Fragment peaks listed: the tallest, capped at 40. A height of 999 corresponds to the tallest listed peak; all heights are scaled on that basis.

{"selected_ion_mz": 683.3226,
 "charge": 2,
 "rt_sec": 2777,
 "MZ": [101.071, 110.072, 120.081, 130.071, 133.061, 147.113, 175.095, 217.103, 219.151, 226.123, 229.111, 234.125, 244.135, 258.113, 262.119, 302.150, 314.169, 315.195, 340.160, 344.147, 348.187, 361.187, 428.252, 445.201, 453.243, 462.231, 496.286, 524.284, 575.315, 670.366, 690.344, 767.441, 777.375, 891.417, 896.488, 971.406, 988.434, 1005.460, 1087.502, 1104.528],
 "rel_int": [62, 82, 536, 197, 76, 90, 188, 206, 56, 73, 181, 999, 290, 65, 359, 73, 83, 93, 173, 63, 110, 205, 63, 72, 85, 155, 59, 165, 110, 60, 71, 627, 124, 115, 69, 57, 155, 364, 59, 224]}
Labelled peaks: 234.13 [a2], 120.08 [imm(F)], 1005.46 [y9], 262.12 [b2], 1104.53 [y10], 361.19 [b3], 988.43 [y9-NH3], 462.23 [y4], 348.19 [y3], 575.32 [y5], 147.11 [y1], 445.20 [y4-NH3], 1087.50 [y10-NH3]
Sequence: NFVDNSNLNNSK
Confidence: highly likely
Competing matches: none
Precursor error: -1.0 ppm
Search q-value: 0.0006
Precursor neutral mass: 1364.631 Da

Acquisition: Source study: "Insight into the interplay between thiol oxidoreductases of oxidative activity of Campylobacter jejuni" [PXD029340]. Sample origin: Campylobacter jejuni subsp. jejuni 81116. The sample: strain: 81116; genome: CP000814; material: cells; extract: periplasmic proteins (osmotic shock, TCA precipitation); medium: BHI with 5% fetal bovine serum; time: 16-18 h; setting: microaerobic, 37 °C. Protein cleavage by trypsin. Instrument used: Q Exactive.